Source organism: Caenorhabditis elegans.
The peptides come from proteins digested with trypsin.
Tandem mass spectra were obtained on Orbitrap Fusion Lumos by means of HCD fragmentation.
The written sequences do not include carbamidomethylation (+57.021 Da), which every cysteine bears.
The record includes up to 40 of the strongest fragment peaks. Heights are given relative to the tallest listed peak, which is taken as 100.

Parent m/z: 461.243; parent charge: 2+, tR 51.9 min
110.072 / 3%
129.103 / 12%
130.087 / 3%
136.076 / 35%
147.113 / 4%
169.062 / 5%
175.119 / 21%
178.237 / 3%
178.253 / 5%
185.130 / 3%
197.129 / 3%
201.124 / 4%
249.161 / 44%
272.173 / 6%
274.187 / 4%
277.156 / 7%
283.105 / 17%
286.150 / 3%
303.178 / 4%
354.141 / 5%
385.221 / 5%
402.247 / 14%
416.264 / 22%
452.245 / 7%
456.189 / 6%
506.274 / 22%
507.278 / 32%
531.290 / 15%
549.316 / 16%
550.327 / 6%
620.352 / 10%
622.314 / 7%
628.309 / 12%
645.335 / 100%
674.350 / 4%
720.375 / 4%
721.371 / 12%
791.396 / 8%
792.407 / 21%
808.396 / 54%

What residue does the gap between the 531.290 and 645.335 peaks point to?
Peak-to-peak difference 114.045; matches asparagine (N), residue mass 114.043.

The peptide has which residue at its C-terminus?
That is arginine (R).

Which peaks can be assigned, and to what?
  175.119 y1 +R
  303.178 y2 +Q
  416.264 y3 +L
  531.290 y4 +D
  645.335 y5 +N
  808.396 y6 +Y
  277.156 b2 +LY
  286.150 y2-NH3
  628.309 y5-NH3
  249.161 a2
  452.245 prec-H2O++
  136.076 Y immonium

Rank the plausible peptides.
LYNDLQR
Confidence: 99%

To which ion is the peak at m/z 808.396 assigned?
m/z 808.396 corresponds to y6, i.e. the last 6 residues (YNDLQR), charge 1+.

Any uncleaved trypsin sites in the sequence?
Zero missed sites.